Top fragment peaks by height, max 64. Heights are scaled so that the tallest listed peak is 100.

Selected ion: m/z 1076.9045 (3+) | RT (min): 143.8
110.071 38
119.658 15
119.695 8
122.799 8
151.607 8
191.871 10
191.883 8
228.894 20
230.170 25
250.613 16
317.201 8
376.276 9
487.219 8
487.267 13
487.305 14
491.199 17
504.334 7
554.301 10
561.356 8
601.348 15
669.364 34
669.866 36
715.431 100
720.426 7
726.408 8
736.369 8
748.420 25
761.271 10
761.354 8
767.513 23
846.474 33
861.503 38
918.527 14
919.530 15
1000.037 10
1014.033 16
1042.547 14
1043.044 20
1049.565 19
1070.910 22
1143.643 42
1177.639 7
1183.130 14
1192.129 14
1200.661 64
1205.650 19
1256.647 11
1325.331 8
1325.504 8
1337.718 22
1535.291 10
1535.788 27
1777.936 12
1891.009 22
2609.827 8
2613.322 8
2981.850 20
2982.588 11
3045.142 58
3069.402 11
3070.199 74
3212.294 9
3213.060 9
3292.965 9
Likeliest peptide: (tmt)-SGINFIGMGVSGGELGALHGPSLMPGGQK(tmt) via the M+2 peak
Estimated probability: 0.90
Alternatives: none
Mods: a TMT 6/10/11-plex tag on the N-terminus and a TMT 6/10/11-plex tag on K29; Molecular formula: C136[13C]8H234N36[15N]2O41S2; Bond coverage: 17 of 28; Observed mass: 3227.692 Da (M+2 peak)
Annotated peaks:
376.276  y1
504.334  y2
561.356  y3
715.431  y5
846.474  y6
1143.643  y9
1200.661  y10
1337.718  y11
669.364  y11^2
317.201  b1
487.305  b3
601.348  b4
748.420  b5
861.503  b6
918.527  b7
1049.565  b8
1205.650  b10
1535.788  b14
1014.033  b19^2
1042.547  b20^2
1256.647  b24^2
720.426  a5
110.071  imm. H
230.170  intact tag
669.866  y11^2+i
919.530  b7+i
1043.044  b20^2+i

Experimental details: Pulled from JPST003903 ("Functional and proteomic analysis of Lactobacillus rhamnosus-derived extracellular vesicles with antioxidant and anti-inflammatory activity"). Taxonomy: Lacticaseibacillus rhamnosus. The study compares the proteomes of naturally secreted extracellular vesicles (EVs) and artificially generated cell-derived vesicles (CDVs) from a water kefir isolate of Lactobacillus rhamnosus. The vesicle types were also compared in antioxidant and anti-inflammatory cell assays. Six samples were TMT 6-plex labelled and pooled into one LC-MS/MS run. Experimental condition: strain: BS-Pro-8 (KCTC 15876BP); material: bacterial vesicles (extracellular vesicles and cell-derived vesicles, pooled); method: TMT 6-plex, nano-LC C18, Orbitrap Exploris 480; tmt channels: extracellular vesicles and cell-derived vesicles. Protease: trypsin. Ions fragmented via HCD.